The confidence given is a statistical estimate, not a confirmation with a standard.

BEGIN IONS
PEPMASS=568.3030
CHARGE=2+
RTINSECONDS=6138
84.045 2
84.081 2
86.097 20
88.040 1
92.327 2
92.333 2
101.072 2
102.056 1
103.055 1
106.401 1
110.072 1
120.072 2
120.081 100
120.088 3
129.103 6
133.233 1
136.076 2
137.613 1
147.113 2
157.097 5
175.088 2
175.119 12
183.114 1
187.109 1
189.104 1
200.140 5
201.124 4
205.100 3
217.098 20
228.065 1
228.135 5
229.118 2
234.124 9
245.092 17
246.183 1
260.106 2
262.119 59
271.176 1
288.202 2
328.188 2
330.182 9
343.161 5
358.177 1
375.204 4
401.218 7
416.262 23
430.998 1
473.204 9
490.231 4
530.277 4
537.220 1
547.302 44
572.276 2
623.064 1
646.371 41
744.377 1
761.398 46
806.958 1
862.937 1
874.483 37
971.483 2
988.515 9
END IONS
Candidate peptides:
- FNLDVMGAIR (confident)
PTMs: none; Elemental formula: C50H82N14O14S; Calculated monoisotopic mass: 1134.5856 Da; Error: +5.2 ppm; Explained intensity: 82%; Cleavages seen: 7 of 9; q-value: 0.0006; Protein: Integrin alpha-7 (Itga7, Q61738); Location: 34-43; Termini: one end was not made by the enzyme; Order not shown by the fragments: F1-N2, G7-A8
Assignments:
- imm(F), 120.081
- b2, 262.119
- y7, 761.398
- y5, 547.302
- y6, 646.371
- y8, 874.483
- y4, 416.262
- imm(L/I), 86.097
- b2-NH3, 245.092
- y1, 175.119
- b4-NH3, 473.204
- a2, 234.124
- internal NLD, 343.161
- internal NL-CO, 200.140
- internal NL, 228.135
- b3, 375.204
- internal LD-CO, 201.124
- y5-NH3, 530.277
- b4, 490.231
- internal LDV, 328.188
- internal LD, 229.118
- internal MGA, 260.106
- b5-NH3, 572.276
- y2, 288.202
- imm(D), 88.040
- y2-NH3, 271.176
- b3-NH3, 358.177
- y7-NH3, 744.377

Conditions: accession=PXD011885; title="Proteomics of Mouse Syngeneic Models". Origin (species): Mus musculus. Conditions of this sample: strain: RENCA; tumor type: renal cancer; extract: membrane-enriched fraction. The sample was digested using trypsin. Which instrument and fragmentation? Q Exactive and HCD.